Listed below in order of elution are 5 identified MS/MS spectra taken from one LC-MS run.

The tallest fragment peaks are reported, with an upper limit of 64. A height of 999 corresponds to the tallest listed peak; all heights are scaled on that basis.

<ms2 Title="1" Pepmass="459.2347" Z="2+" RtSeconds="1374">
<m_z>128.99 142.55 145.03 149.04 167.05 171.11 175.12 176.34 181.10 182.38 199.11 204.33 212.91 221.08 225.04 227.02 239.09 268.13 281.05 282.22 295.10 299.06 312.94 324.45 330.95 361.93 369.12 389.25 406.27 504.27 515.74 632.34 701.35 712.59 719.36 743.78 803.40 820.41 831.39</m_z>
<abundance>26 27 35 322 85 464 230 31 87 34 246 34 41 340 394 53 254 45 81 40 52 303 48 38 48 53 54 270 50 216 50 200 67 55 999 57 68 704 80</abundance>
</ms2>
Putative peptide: PTSQDTIR
How sure: 0.99
Lower-ranked matches: n/a
Calculated mass: 916.4614 Da
Intensity explained: 56%
Fragment assignments: 171.11 (a2); 175.12 (y1); 181.10 (b2-H2O); 199.11 (b2); 268.13 (b3-H2O); 389.25 (y3); 504.27 (y4); 632.34 (y5); 701.35 (y6-H2O); 719.36 (y6); 820.41 (y7)

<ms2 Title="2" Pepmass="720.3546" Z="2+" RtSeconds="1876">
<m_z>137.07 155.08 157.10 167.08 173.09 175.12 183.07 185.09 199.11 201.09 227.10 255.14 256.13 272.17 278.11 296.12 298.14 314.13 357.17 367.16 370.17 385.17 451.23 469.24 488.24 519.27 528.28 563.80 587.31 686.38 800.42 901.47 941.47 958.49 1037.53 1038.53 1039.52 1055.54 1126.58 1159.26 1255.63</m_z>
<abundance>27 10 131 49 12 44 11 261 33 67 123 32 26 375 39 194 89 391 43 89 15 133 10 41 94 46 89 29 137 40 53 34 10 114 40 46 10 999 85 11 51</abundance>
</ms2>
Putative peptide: SPEAPGTNVVSEPR
How sure: 0.99
Lower-ranked matches: n/a
Calculated mass: 1438.7052 Da
Intensity explained: 96%
Fragment assignments: 155.08 (int. PG); 157.10 (a2); 167.08 (b2-H2O); 173.09 (int. EA-CO); 175.12 (y1); 183.07 (int. EA-H2O); 185.09 (b2); 199.11 (int. PE-CO); 201.09 (int. EA); 227.10 (int. PE); 255.14 (y2-NH3); 256.13 (int. PGT); 272.17 (y2); 296.12 (b3-H2O); 298.14 (int. PEA); 314.13 (b3); 357.17 (a4); 367.16 (b4-H2O); 370.17 (int. PGTN); 385.17 (b4); 469.24 (int. PGTNV); 488.24 (y4); 519.27 (y10-H2O^2); 528.28 (y10^2); 563.80 (y11^2); 587.31 (y5); 686.38 (y6); 800.42 (y7); 901.47 (y8); 958.49 (y9); 1037.53 (y10-H2O); 1055.54 (y10); 1126.58 (y11); 1255.63 (y12)

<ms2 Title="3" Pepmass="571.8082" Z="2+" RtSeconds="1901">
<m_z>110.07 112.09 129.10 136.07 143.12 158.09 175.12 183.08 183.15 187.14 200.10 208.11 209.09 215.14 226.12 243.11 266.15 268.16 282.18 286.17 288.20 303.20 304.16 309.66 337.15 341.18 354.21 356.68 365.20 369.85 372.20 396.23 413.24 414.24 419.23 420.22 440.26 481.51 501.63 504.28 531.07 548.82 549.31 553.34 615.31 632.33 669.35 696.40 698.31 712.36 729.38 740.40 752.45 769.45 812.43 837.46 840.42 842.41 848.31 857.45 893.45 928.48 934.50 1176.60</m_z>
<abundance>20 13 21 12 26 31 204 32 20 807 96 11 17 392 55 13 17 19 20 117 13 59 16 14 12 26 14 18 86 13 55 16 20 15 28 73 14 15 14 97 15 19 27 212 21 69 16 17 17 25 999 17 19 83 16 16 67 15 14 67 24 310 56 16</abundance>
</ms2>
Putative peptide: TLAQPQSLER
How sure: 0.99
Lower-ranked matches: n/a
Calculated mass: 1141.6091 Da
Intensity explained: 76%
Fragment assignments: 112.09 (imm R-NH3); 158.09 (y1-NH3); 175.12 (y1); 187.14 (a2); 200.10 (int. AQ); 215.14 (b2); 226.12 (int. QP); 268.16 (b3-H2O); 286.17 (b3); 304.16 (y2); 356.68 (y6-NH3^2); 365.20 (y6^2); 420.22 (y7-H2O^2); 504.28 (y4); 615.31 (y5-NH3); 632.33 (y5); 712.36 (y6-NH3); 729.38 (y6); 840.42 (y7-NH3); 857.45 (y7); 928.48 (y8)

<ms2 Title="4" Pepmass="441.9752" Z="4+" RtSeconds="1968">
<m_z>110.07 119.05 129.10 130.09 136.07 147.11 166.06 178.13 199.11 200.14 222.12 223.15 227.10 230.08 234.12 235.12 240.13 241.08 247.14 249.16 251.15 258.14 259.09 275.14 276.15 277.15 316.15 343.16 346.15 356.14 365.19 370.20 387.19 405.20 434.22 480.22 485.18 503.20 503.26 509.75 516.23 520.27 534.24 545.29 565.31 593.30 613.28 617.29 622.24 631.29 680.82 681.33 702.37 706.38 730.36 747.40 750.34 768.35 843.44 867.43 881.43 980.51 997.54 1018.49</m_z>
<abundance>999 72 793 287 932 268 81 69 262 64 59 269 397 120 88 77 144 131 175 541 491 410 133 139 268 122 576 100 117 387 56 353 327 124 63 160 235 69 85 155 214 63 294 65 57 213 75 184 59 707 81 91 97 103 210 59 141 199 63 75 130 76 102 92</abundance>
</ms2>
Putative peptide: KYLDNIHLHPEEEK
How sure: 0.99
Lower-ranked matches: n/a
Calculated mass: 1763.8842 Da
Intensity explained: 84%
Fragment assignments: 110.07 (imm H); 129.10 (y1-H2O); 130.09 (y1-NH3); 136.07 (imm Y); 147.11 (y1); 199.11 (int. PE-CO); 223.15 (int. IH-CO); 227.10 (int. PE); 230.08 (int. DN); 235.12 (int. HP); 241.08 (int. EE-H2O); 249.16 (int. YL-CO); 251.15 (int. IH); 258.14 (y2-H2O); 259.09 (int. EE); 275.14 (b2-NH3); 276.15 (y2); 277.15 (int. YL); 316.15 (y5^2); 343.16 (int. LDN); 356.14 (int. PEE); 365.19 (int. NIH); 387.19 (y3-H2O); 405.20 (y3); 434.22 (b7-NH3^2); 480.22 (int. DNIH); 485.18 (int. PEEE); 509.75 (y8^2); 516.23 (y4-H2O); 520.27 (b4); 534.24 (y4); 613.28 (y5-H2O); 617.29 (b5-NH3); 631.29 (y5); 680.82 (y11^2); 681.33 (y11^2+i); 747.40 (b6); 750.34 (y6-H2O); 768.35 (y6); 867.43 (b7-NH3); 881.43 (y7); 980.51 (b8-NH3); 997.54 (b8); 1018.49 (y8)

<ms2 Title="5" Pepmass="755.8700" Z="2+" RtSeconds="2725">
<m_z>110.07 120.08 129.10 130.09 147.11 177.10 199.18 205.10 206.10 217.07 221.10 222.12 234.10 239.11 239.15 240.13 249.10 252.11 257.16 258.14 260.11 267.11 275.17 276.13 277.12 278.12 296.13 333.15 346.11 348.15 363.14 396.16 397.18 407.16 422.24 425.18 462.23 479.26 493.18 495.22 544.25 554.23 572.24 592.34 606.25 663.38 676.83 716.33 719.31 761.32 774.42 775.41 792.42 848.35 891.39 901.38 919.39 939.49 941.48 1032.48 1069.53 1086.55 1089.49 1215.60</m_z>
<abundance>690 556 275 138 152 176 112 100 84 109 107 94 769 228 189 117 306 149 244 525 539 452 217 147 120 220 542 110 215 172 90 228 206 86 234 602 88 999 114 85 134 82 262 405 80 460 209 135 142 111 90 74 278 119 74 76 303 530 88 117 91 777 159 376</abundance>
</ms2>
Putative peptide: GTHEFFEAIGFQK
How sure: 0.90
Lower-ranked matches: n/a
Calculated mass: 1509.7252 Da
Intensity explained: 79%
Fragment assignments: 110.07 (imm H); 120.08 (imm F); 129.10 (y1-H2O); 130.09 (y1-NH3); 147.11 (y1); 177.10 (int. GF-CO); 205.10 (int. GF); 221.10 (int. TH-H2O); 239.11 (int. TH); 249.10 (int. HE-H2O); 257.16 (y2-H2O); 258.14 (y2-NH3); 267.11 (int. HE); 275.17 (y2); 276.13 (int. FQ); 277.12 (int. EF); 278.12 (b3-H2O); 296.13 (b3); 333.15 (int. GFQ); 348.15 (int. FEA); 397.18 (a4); 407.16 (b4-H2O); 422.24 (y3); 425.18 (b4); 462.23 (y4-NH3); 479.26 (y4); 495.22 (int. FFEA); 544.25 (a5); 554.23 (b5-H2O); 572.24 (b5); 592.34 (y5); 663.38 (y6); 676.83 (y11^2); 719.31 (b6); 774.42 (y7-H2O); 792.42 (y7); 848.35 (b7); 891.39 (a8); 901.38 (b8-H2O); 919.39 (b8); 939.49 (y8); 1032.48 (b9); 1069.53 (y9-NH3); 1086.55 (y9); 1089.49 (b10); 1215.60 (y10)

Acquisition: The sample was sourced from Homo sapiens. The method of fragmentation was HCD.